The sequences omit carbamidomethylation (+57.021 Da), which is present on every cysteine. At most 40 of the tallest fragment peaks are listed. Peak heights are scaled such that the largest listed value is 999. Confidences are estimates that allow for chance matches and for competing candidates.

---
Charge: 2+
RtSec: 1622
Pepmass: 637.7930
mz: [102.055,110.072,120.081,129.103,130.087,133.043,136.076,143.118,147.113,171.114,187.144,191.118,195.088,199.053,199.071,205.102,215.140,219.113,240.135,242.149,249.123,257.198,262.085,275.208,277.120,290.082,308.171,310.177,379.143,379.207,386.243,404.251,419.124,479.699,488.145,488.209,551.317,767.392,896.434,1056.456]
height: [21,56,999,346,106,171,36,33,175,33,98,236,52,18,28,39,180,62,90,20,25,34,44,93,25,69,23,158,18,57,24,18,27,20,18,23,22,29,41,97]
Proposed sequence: FACEESFEKK
Match probability: 0.99
Alternative assignments: none
Molecular formula: C56H83N13O19S | Theoretical neutral mass: 1273.5649 Da | Mass error: +5.1 ppm | Share of listed intensity explained: 73% | Backbone bonds with an ion: 7 of 9 | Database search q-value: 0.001 | Protein: ATP-grasp domain-containing protein (HMPREF9195_00278, A0AA87NN07) | Residues: 167-176 | Measured neutral mass: 1273.571 Da | Termini: one end was not made by the enzyme | Residues the ladder does not order: F1-A2, E5-S6
Ions assigned: 120.081 (imm F), 129.103 (y1-H2O), 191.118 (a2), 147.113 (y1), 133.043 (imm C(cam)), 130.087 (y1-NH3), 1056.456 (y8), 275.208 (y2), 290.082 (internal CE), 219.113 (b2), 262.085 (internal CE-CO), 896.434 (y7), 257.198 (y2-H2O), 767.392 (y6), 419.124 (internal CEE), 277.120 (internal FE), 249.123 (internal FE-CO), 386.243 (y3-H2O), 551.317 (y4), 102.055 (imm E), 404.251 (y3), 379.143 (b3)

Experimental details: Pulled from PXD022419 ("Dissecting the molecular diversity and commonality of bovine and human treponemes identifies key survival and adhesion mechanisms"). Conditions of this sample: organism: Treponema sp. T19; material: cell pellet. Peptides were produced with trypsin as the protease. Data were collected on Q Exactive.